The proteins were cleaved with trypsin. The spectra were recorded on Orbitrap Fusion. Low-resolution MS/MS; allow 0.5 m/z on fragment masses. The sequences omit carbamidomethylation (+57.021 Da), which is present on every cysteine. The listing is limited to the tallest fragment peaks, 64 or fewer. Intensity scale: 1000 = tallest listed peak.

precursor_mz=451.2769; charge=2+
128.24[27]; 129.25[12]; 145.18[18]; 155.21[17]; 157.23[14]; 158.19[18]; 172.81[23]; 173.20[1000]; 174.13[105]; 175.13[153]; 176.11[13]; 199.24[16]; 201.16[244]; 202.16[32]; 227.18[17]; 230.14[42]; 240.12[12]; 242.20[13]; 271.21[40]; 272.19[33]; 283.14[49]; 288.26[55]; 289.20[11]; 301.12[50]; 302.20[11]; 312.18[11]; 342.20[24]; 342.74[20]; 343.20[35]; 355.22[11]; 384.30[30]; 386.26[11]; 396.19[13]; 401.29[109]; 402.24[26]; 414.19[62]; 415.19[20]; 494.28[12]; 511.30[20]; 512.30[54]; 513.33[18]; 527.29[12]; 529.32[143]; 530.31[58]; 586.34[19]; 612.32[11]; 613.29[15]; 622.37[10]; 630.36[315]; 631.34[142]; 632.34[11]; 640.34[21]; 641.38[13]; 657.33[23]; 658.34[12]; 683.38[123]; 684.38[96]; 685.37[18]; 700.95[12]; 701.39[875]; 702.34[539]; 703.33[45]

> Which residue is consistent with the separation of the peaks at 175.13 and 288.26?
The residue mass of leucine or isoleucine (L/I) is 113.08, which matches the gap of 113.13.

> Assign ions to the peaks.
173.20: a2 | 175.13: y1 | 201.16: b2 | 271.21: y2-NH3 | 272.19: b3 | 288.26: y2 | 384.30: y3-NH3 | 401.29: y3 | 402.24: y3 isotope | 512.30: y4-NH3 | 513.33: y4-NH3 isotope | 529.32: y4 | 530.31: y4 isotope | 630.36: y5 | 631.34: y5 isotope | 683.38: y6-H2O | 701.39: y6

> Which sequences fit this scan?
#1 SLATQLIR 99%